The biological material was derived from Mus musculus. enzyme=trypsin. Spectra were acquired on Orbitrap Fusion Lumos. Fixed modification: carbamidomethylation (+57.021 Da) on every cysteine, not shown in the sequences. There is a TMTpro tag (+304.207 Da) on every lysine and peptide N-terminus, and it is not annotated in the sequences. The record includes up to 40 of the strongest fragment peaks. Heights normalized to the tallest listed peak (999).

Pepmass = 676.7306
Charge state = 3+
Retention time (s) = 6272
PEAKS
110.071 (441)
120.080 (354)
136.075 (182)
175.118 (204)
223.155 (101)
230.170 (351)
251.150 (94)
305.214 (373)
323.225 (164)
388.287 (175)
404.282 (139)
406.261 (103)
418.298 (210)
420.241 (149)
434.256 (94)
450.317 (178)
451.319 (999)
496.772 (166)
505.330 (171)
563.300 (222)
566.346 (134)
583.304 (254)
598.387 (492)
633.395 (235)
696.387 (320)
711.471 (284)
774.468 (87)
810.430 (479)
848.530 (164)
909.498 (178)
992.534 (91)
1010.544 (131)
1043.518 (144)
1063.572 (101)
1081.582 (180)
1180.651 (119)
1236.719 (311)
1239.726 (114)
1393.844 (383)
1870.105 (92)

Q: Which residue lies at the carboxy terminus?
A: The residue is lysine (K).

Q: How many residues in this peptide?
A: It contains 12 residues.

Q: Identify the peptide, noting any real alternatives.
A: DYLNVTAVHLFK
Estimated confidence: secure

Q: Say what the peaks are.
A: 110.071 [H immonium] | 120.080 [F immonium] | 136.075 [Y immonium] | 223.155 [internal-HL-CO] | 251.150 [internal-HL] | 305.214 [intact tag] | 420.241 [b1] | 451.319 [y1] | 583.304 [b2] | 598.387 [y2] | 696.387 [b3] | 711.471 [y3] | 810.430 [b4] | 848.530 [y4] | 909.498 [b5] | 992.534 [b6-H2O] | 1010.544 [b6] | 1063.572 [b7-H2O] | 1081.582 [b7] | 1180.651 [b8]

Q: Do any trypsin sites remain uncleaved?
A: Count: 0.

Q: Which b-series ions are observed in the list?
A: b1, b2, b3, b4, b5, b6, b7 and b8.

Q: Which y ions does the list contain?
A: y1, y2, y3 and y4.

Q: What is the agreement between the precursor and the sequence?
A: The theoretical m/z is 676.7306, which gives an error of -0.1 ppm.